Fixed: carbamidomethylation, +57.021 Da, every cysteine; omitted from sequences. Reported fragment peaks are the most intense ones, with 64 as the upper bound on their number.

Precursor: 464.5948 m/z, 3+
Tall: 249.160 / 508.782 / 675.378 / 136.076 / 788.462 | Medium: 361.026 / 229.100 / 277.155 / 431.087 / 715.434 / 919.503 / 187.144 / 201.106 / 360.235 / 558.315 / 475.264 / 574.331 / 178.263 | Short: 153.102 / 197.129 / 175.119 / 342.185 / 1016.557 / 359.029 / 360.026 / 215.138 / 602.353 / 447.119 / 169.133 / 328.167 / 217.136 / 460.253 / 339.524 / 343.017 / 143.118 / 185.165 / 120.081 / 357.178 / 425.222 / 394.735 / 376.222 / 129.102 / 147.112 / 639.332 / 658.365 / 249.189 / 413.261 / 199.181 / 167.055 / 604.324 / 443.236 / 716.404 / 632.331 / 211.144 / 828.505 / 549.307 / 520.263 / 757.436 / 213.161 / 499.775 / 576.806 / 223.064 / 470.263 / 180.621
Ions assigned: y1 = 175.119 | y3 = 360.235 | y3²⁺ = 180.621 | y4 = 475.264 | y5 = 574.331 | y6 = 675.378 | y7 = 788.462 | y7²⁺ = 394.735 | y8 = 919.503 | y8²⁺ = 460.253 | y9 = 1016.557 | y9²⁺ = 508.782 | y9³⁺ = 339.524 | y10²⁺ = 558.315 | b2 = 277.155 | b3 = 376.222 | y9-H2O²⁺ = 499.775 | y10-H2O²⁺ = 549.307 | a2 = 249.160 | internal-VP-CO = 169.133 | internal-IV-CO = 185.165 | internal-IT-CO = 187.144 | internal-VP = 197.129 | internal-PM-CO = 201.106 | internal-IV = 213.161 | internal-IT = 215.138 | internal-PM = 229.100 | internal-VPM = 328.167 | internal-PMI = 342.185 | internal-PMIT = 443.236 | Imm-Y = 136.076
Match: YIVPMITVDGKR
ID confidence: secure
Molecular formula: C63H106N16O17S; Theoretical neutral mass: 1390.7643 Da; Precursor error: -1.2 ppm; Share of listed intensity explained: 73%; Backbone bonds with an ion: 9 of 11; Protein match: Aldo-keto reductase family 1 member A1 (Akr1a1, Q9JII6); Position in protein: 298-309; Observed mass: 1390.763 Da; Order not fixed by the main ion series: Y1-I2, G10-K11

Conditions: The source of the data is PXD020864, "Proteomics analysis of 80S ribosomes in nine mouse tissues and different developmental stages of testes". The sample originates from Mus musculus. Sample details: material: kidney; time: adult; extract: 80S ribosome (monosome) proteins. Protein digestion was performed with trypsin. Fragment spectra were generated by HCD and measured on Orbitrap Fusion Lumos.